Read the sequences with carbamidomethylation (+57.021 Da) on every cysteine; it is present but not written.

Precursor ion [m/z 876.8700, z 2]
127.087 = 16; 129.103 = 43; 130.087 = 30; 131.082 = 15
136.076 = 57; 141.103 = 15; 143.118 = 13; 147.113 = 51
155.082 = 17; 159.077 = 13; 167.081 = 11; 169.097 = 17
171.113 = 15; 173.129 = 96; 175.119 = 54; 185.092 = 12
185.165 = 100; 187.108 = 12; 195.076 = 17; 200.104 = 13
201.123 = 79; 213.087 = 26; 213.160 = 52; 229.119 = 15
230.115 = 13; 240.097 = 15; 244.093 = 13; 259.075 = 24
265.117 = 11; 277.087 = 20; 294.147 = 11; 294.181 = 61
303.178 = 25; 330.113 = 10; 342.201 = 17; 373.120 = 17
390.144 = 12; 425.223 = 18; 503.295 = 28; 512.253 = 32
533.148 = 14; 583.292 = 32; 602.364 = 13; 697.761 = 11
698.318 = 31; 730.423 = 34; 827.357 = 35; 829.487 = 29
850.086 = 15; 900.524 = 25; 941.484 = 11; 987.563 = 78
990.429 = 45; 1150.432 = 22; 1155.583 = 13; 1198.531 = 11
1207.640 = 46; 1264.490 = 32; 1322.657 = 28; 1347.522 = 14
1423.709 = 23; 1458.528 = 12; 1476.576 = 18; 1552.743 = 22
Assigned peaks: {"y1-H2O": 129.103, "y1-NH3": 130.087, "Imm-Y": 136.076, "y1": 147.113, "a2": 185.165, "b2": 213.160, "y2": 294.181, "b3": 342.201, "y3": 425.223, "y4": 512.253, "y5": 583.292, "y11-NH3++": 697.761, "y6": 698.318, "y7": 827.357, "y8": 990.429, "y10": 1264.490, "y12-CH4SO": 1476.576}
Rank 1: LVEM[+15.9949]NCYEDASMFK
Reliability: 0.99
Molecular formula: C74H113N17O26S3 | Calculated mass: 1751.7205 Da | Precursor error: +2.8 ppm | Intensity explained: 38% | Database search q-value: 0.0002 | Organism: Caenorhabditis elegans

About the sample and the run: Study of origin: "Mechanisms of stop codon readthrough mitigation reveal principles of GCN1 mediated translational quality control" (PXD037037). Species listed for the study: Caenorhabditis elegans and Homo sapiens. Proteolytic enzyme: trypsin. Mass spectrometer: Q Exactive HF. Fragmentation method: HCD.